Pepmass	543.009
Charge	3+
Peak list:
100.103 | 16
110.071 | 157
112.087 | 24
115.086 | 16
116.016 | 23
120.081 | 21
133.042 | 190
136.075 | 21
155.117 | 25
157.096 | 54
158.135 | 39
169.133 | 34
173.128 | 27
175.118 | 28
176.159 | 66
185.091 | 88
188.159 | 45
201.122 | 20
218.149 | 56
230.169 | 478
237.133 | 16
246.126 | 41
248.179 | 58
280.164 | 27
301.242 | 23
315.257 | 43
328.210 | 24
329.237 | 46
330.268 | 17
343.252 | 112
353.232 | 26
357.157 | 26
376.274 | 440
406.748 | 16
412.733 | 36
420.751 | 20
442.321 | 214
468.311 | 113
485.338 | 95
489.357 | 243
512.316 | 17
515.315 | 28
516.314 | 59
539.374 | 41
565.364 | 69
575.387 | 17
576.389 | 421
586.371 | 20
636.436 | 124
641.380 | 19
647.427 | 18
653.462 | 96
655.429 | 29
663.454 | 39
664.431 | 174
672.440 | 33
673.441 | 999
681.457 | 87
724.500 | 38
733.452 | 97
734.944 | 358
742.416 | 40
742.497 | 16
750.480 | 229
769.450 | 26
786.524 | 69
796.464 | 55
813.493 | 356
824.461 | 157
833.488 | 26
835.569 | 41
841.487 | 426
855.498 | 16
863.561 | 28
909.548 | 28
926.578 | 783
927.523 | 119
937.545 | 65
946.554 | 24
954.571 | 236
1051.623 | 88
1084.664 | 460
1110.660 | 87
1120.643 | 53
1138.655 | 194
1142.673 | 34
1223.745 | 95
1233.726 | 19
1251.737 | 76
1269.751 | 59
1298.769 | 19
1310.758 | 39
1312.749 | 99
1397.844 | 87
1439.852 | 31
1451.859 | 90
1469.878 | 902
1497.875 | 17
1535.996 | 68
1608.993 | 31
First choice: [+229.1629]-VRPVC[+57.0215]LPSLK[+229.1629] - 99%
Formula: C68[13C]8H133N17[15N]2O17S; Intensity explained: 57%; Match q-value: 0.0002; Taxon: Nematostella vectensis; Neutral mass: 1626.005 Da
Ion assignments: y1 376.27 | y2 489.36 | y3 576.39 | y4 673.44 | y5 786.52 | y6 946.55 | y8 1142.67 | y9 1298.77 | b1 329.24 | b2 485.34 | b4 681.46 | b5 841.49 | b6 954.57 | b7 1051.62 | b8 1138.66 | b9 1251.74 | y4-18 655.43 | y9-17^2 641.38 | b2-17 468.31 | b3-17 565.36 | b4-17 664.43 | b5-17 824.46 | b5-17^2 412.73 | b6-17 937.55 | b8-18 1120.64 | b9-18 1233.73 | a1 301.24 | a4 653.46 | a5 813.49 | a6 926.58 | a8 1110.66 | a9 1223.75 | int. PVC[+57.0215] 357.16 | immonium R-17 112.09 | immonium C(cam) 133.04 | cleaved tag 230.17

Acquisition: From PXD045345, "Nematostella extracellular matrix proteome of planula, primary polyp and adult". Taxonomy: Nematostella vectensis. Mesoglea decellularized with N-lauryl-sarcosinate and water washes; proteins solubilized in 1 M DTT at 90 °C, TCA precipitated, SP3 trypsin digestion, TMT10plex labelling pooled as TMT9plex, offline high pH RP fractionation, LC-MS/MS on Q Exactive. Conditions of this sample: material: decellularized mesoglea (extracellular matrix). Proteins were subjected to digestion with trypsin. Source instrument: Q Exactive.